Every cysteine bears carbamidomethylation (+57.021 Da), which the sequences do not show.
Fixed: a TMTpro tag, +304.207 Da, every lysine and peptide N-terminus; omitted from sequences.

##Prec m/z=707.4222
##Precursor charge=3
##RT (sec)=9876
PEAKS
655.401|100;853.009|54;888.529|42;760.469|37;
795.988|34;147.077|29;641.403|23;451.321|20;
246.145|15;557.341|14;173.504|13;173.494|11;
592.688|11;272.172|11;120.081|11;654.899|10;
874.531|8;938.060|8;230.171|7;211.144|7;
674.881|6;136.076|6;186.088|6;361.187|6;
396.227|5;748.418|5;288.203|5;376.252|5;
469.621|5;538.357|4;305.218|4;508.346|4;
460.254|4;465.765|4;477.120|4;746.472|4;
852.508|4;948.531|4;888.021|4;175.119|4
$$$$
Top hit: ATLAQRPAPVPLANAVVQ
ID confidence: 99%
PTMs: only the fixed ones | Monoisotopic mass: 2119.2438 Da | Bonds covered: 9 of 17 | Protein match: MYG1 exonuclease (Myg1, Q9JK81) | Protein positions: 363-380 | Organism: Mus musculus | Observed mass: 2119.245 Da
Fragment matches: 147.08 is y1; 186.09 is AN internal; 211.14 is PL internal; 246.15 is y2; 305.22 is cleaved tag; 376.25 is b1; 396.23 is PLAN internal; 557.34 is b8^2+; 655.40 is b10^2+; 760.47 is b12^2+; 795.99 is b13^2+; 853.01 is b14^2+; 888.53 is b15^2+; 938.06 is b16^2+

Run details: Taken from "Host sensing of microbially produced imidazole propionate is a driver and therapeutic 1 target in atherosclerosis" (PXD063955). The specimen is from Mus musculus. Cleavage enzyme: trypsin. Note that the data were acquired on Orbitrap Fusion with HCD fragmentation.